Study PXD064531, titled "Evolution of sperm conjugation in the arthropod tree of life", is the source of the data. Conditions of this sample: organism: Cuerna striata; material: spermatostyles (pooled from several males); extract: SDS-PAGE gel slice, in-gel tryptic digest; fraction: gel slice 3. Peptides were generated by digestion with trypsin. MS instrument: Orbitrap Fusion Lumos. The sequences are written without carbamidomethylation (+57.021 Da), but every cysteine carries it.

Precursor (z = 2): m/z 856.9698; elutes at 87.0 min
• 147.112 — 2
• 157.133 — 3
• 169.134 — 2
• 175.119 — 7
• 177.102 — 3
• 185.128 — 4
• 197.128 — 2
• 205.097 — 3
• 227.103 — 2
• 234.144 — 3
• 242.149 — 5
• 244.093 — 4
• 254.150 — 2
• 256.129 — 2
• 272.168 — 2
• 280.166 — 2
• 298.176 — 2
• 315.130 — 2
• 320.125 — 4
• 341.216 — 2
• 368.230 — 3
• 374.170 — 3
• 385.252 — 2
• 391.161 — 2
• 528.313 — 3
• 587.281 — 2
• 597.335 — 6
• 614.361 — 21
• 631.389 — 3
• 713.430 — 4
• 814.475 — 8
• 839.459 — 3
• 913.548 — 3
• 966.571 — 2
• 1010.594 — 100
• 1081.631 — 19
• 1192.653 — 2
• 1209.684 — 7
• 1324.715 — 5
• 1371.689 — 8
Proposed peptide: ALGFDQAPVTVPSAIAR (prob. 0.99)
Elemental formula: C77H125N21O23; Theoretical neutral mass: 1711.9257 Da; Precursor mass error: -0.4 ppm; Share of listed intensity explained: 84%; Cleavages seen: 11 of 16; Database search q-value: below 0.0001; Protein: Epoxide hydrolase (g.14003, A0A1B6GSE4); Protein positions: 385-401; Residues whose order the peaks leave open: A1-L2, P12-A16
Assigned peaks:
• 147.112 — 2 [?]
• 157.133 — 3 [a2]
• 169.134 — 2 [int. PV-CO]
• 175.119 — 7 [y1]
• 177.102 — 3 [int. GF-CO]
• 185.128 — 4 [b2]
• 197.128 — 2 [int. PV]
• 205.097 — 3 [int. GF]
• 227.103 — 2 [?]
• 234.144 — 3 [?]
• 242.149 — 5 [b3]
• 244.093 — 4 [int. DQ]
• 254.150 — 2 [?]
• 256.129 — 2 [int. PSA]
• 272.168 — 2 [?]
• 280.166 — 2 [int. PVT-H2O]
• 298.176 — 2 [int. PVT]
• 315.130 — 2 [int. DQA]
• 320.125 — 4 [int. GFD]
• 341.216 — 2 [?]
• 368.230 — 3 [?]
• 374.170 — 3 [?]
• 385.252 — 2 [?]
• 391.161 — 2 [int. FDQ]
• 528.313 — 3 [?]
• 587.281 — 2 [?]
• 597.335 — 6 [y6-NH3]
• 614.361 — 21 [y6]
• 631.389 — 3 [?]
• 713.430 — 4 [y7]
• 814.475 — 8 [y8]
• 839.459 — 3 [?]
• 913.548 — 3 [y9]
• 966.571 — 2 [?]
• 1010.594 — 100 [y10]
• 1081.631 — 19 [y11]
• 1192.653 — 2 [y12-NH3]
• 1209.684 — 7 [y12]
• 1324.715 — 5 [y13]
• 1371.689 — 8 [?]